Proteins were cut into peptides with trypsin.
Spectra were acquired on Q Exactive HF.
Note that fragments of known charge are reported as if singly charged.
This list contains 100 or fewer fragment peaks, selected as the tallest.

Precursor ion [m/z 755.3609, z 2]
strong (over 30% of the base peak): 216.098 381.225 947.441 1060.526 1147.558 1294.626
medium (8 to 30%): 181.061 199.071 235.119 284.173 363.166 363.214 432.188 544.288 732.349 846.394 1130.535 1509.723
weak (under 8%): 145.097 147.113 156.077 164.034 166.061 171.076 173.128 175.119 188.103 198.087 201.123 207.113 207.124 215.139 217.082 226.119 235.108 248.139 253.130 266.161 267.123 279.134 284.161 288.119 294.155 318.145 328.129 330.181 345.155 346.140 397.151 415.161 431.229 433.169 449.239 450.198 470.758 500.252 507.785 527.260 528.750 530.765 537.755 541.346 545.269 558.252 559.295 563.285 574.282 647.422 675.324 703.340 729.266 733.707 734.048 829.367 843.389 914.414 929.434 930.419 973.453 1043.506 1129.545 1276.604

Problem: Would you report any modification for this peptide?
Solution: Nope.

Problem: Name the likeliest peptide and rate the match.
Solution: SQFSLTNGMYPHK (99%)

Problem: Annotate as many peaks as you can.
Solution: 216.098 -> b2, 381.225 -> y3, 1294.626 -> y11, 947.441 -> y8, 1147.558 -> y10, 1060.526 -> y9, 846.394 -> y7, 235.119 -> int PH, 732.349 -> y6, 363.166 -> b3, 544.288 -> y4, 284.173 -> y2, 1509.723 -> parent, 363.214 -> y3-H2O, 432.188 -> b4-H2O, 199.071 -> b2-NH3, 1130.535 -> y10-NH3, 1276.604 -> y11-H2O, 266.161 -> y2-H2O, 930.419 -> y8-NH3, 147.113 -> y1, 235.108 -> int FS, 450.198 -> b4, 829.367 -> y7-NH3, 198.087 -> b2-H2O, 346.140 -> b3-NH3, 345.155 -> b3-H2O, 1129.545 -> y10-H2O, 188.103 -> a2, 207.124 -> int PH-CO, 563.285 -> b5, 545.269 -> b5-H2O, 207.113 -> int FS-CO, 215.139 -> int LT, 449.239 -> int FSLT, 1043.506 -> y9-NH3, 929.434 -> y8-H2O, 574.282 -> y10++, 530.765 -> y9++, 201.123 -> int SL, 173.128 -> int SL-CO, 527.260 -> y4-NH3, 433.169 -> b4-NH3, 675.324 -> y5

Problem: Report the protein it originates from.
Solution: Large ribosomal subunit protein eL6 (Rpl6, P47911), residues 281 to 293.

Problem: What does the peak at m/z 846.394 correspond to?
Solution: m/z 846.394 corresponds to y7, i.e. the last 7 residues (NGMYPHK), charge 1+.

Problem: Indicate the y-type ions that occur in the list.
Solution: y1, y2, y3, y4, y5, y6, y7, y8, y9, y10 and y11.

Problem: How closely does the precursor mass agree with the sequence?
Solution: The m/z should be 755.3614 in theory, so the error is -0.6 ppm.